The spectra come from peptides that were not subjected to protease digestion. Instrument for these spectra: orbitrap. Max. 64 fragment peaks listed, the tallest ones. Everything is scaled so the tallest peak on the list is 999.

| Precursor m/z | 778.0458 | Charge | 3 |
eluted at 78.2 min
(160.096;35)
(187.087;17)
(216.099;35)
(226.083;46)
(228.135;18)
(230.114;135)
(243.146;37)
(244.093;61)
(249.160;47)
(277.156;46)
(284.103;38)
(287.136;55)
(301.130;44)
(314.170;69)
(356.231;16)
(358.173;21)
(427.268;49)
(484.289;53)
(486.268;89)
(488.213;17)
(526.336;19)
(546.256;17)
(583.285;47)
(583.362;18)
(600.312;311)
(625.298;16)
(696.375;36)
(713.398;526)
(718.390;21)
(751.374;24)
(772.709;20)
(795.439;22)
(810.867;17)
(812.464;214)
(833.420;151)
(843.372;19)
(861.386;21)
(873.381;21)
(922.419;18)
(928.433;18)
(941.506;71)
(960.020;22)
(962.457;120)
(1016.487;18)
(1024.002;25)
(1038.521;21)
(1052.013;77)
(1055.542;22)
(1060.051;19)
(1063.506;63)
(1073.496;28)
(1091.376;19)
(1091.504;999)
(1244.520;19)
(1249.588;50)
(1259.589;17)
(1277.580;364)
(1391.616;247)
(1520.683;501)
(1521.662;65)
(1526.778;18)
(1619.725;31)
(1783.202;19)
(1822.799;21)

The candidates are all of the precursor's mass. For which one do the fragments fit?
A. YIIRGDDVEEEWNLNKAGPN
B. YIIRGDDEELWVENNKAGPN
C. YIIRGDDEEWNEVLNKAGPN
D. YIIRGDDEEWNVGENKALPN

The peptide is YIIRGDDEEWNEVLNKAGPN (C). b and y ions that find a matching peak: 11 for A, 12 for B, 19 for C and 12 for D.

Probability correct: 0.99
Identified fragments: 216.099 (internal-NE-CO), 226.083 (internal-NE-H2O), 228.135 (internal-LN), 230.114 (y2), 243.146 (internal-NK), 244.093 (internal-NE), 249.160 (a2), 277.156 (b2), 287.136 (y3), 301.130 (internal-WN), 356.231 (internal-LNK), 358.173 (y4), 427.268 (internal-LNKA), 486.268 (y5), 546.256 (b9^2), 583.285 (y6-NH3), 600.312 (y6), 696.375 (y7-NH3), 713.398 (y7), 718.390 (b6), 795.439 (y8-NH3), 812.464 (y8), 833.420 (b7), 941.506 (y9), 962.457 (b8), 1038.521 (y10-NH3), 1052.013 (b18^2), 1055.542 (y10), 1063.506 (a9), 1073.496 (b9-H2O), 1091.504 (b9), 1249.588 (a10), 1277.580 (b10), 1391.616 (b11), 1619.725 (b13)